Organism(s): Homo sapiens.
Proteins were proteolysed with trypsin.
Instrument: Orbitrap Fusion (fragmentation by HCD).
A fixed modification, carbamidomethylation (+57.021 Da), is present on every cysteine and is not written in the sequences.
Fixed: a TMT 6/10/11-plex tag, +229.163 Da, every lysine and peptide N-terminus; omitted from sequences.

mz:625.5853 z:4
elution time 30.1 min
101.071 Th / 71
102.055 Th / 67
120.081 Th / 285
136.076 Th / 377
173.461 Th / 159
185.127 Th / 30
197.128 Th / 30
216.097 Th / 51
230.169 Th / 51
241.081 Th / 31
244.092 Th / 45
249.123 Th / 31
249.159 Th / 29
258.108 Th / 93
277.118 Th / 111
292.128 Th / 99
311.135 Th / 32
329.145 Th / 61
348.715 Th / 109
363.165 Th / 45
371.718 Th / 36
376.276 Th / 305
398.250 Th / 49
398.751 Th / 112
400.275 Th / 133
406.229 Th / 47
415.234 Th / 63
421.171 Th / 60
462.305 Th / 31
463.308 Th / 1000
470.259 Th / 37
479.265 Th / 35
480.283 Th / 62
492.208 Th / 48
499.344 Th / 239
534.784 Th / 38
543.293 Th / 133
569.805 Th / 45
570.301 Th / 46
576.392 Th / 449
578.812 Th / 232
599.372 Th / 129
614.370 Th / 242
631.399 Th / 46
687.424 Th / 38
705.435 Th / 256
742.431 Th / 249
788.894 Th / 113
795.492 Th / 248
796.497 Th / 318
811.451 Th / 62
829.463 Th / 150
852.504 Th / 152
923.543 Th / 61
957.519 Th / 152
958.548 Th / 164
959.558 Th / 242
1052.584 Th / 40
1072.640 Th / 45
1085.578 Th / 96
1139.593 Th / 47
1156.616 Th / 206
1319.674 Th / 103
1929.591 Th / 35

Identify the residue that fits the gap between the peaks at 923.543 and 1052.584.
Here the gap is 129.041, a match for glutamate (E) with its residue mass of 129.043.

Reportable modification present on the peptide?
No, none to report.

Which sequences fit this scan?
GIVDQSQQAYQEAFEISK
ID confidence: high

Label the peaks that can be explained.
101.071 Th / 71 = imm(Q)
102.055 Th / 67 = imm(E)
120.081 Th / 285 = imm(F)
136.076 Th / 377 = imm(Y)
173.461 Th / 159 = n/a
185.127 Th / 30 = n/a
197.128 Th / 30 = n/a
216.097 Th / 51 = internal QS
230.169 Th / 51 = cleaved tag
241.081 Th / 31 = n/a
244.092 Th / 45 = internal DQ
249.123 Th / 31 = internal FE-CO
249.159 Th / 29 = n/a
258.108 Th / 93 = internal QE
277.118 Th / 111 = internal FE
292.128 Th / 99 = internal YQ
311.135 Th / 32 = internal QEA-H2O
329.145 Th / 61 = internal QEA
348.715 Th / 109 = n/a
363.165 Th / 45 = internal QAY
371.718 Th / 36 = n/a
376.276 Th / 305 = y1
398.250 Th / 49 = n/a
398.751 Th / 112 = n/a
400.275 Th / 133 = b2
406.229 Th / 47 = n/a
415.234 Th / 63 = n/a
421.171 Th / 60 = internal YQE
462.305 Th / 31 = n/a
463.308 Th / 1000 = y2
470.259 Th / 37 = n/a
479.265 Th / 35 = n/a
480.283 Th / 62 = n/a
492.208 Th / 48 = internal AYQE
499.344 Th / 239 = b3
534.784 Th / 38 = n/a
543.293 Th / 133 = n/a
569.805 Th / 45 = n/a
570.301 Th / 46 = n/a
576.392 Th / 449 = y3
578.812 Th / 232 = n/a
599.372 Th / 129 = n/a
614.370 Th / 242 = b4
631.399 Th / 46 = n/a
687.424 Th / 38 = y4-H2O
705.435 Th / 256 = y4
742.431 Th / 249 = b5
788.894 Th / 113 = n/a
795.492 Th / 248 = n/a
796.497 Th / 318 = n/a
811.451 Th / 62 = b6-H2O
829.463 Th / 150 = b6
852.504 Th / 152 = y5
923.543 Th / 61 = y6
957.519 Th / 152 = b7
958.548 Th / 164 = n/a
959.558 Th / 242 = n/a
1052.584 Th / 40 = y7
1072.640 Th / 45 = n/a
1085.578 Th / 96 = b8
1139.593 Th / 47 = b9-NH3
1156.616 Th / 206 = b9
1319.674 Th / 103 = b10
1929.591 Th / 35 = n/a

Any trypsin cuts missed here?
No missed cleavages.

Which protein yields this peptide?
14-3-3 protein zeta/delta (YWHAZ, P63104), residues 140 to 157.

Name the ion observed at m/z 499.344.
Assignment for m/z 499.344: b3, i.e. the first 3 residues (GIV), charge 1+.

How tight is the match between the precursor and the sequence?
The m/z calculates to 625.5837, so the error is +2.5 ppm.